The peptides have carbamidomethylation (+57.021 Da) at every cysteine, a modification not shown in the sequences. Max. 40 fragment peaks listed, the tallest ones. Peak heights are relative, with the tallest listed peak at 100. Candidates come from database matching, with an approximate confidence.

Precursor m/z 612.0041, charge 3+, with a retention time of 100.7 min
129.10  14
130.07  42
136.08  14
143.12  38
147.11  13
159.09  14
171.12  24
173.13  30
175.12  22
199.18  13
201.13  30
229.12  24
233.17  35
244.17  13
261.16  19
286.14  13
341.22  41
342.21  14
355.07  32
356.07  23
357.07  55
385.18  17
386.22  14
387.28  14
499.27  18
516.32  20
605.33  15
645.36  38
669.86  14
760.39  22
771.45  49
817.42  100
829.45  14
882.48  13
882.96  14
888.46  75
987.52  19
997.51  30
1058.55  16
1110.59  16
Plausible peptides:
1. FLSESVLAVAGDEEVIR: 90%
Modifications: none | Theoretical neutral mass: 1832.9520 Da | Error: +21.0 ppm | Share of listed intensity explained: 38% | Cleavages seen: 10 of 16 | Protein match: p21-activated protein kinase-interacting protein 1 (PAK1IP1, Q9NWT1) | Protein positions: 212-228 | Protein's organism: Homo sapiens | Measured neutral mass: 1832.990 Da | Residues whose order the peaks leave open: F1-L2, S3-L7, V15-I16
Annotated peaks:
- y1, 175.12
- a2, 233.17
- b2, 261.16
- y3, 387.28
- y4, 516.32
- y5, 645.36
- y6, 760.39
- y7, 817.42
- b8-H2O, 829.45
- y8, 888.46
- y9, 987.52
- y10, 1058.55

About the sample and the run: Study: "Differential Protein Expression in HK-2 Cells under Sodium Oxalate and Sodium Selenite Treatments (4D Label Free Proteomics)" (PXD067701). The specimen is from Homo sapiens. The sample: strain: HK-2; material: cells; treatment: sodium oxalate. Protease for the digest: trypsin. The peptide ions were fragmented by HCD; the mass spectrometer was Q Exactive.